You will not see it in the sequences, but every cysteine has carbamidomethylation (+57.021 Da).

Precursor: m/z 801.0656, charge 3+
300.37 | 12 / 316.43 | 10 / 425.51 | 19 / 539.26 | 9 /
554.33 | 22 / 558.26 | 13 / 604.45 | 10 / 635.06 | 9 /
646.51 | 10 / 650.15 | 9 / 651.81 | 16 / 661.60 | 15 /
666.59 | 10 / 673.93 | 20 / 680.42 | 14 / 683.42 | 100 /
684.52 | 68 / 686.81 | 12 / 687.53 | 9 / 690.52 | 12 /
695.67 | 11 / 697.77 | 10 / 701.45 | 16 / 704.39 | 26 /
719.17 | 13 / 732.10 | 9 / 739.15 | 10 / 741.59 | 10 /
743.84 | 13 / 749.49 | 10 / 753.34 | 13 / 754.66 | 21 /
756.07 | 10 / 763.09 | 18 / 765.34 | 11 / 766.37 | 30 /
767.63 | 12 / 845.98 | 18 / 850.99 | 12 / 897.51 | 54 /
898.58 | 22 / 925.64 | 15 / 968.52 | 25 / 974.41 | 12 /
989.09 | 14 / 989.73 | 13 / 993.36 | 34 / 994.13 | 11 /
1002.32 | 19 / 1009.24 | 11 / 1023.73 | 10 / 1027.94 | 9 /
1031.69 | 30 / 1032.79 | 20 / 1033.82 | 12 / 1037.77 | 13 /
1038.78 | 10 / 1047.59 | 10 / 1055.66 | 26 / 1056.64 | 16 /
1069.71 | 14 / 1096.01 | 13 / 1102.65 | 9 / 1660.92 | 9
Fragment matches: 683.42 y5; 897.51 y7; 1031.69 b9; 1055.66 y9; 704.39 b6; 968.52 y8; 898.58 y7 iso1; 554.33 y4; 673.93 b11^2+; 1002.32 y17^2+; 1056.64 y9 iso1; 701.45 y18^3+; 989.09 b17^2+; 300.37 b2; 850.99 b15-H2O^2+; 1023.73 b18-H2O^2+
What it could be:
1) IWVPHADLVWESATLEESYR (0.99)
Molecular formula: C111H161N27O33 | Theoretical neutral mass: 2400.1750 Da | Precursor error: -0.0 ppm | Explained intensity: 38% | Bonds covered: 10 of 19 | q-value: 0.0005 | Measured neutral mass: 2400.175 Da

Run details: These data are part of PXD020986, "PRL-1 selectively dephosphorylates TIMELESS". Origin (species): Drosophila melanogaster. Conditions of this sample: strain: S2; material: cells, immunoprecipitated gel band. Digestion protease: trypsin. Setup: LTQ Orbitrap Elite, CID. Fragment tolerance: 0.5 m/z.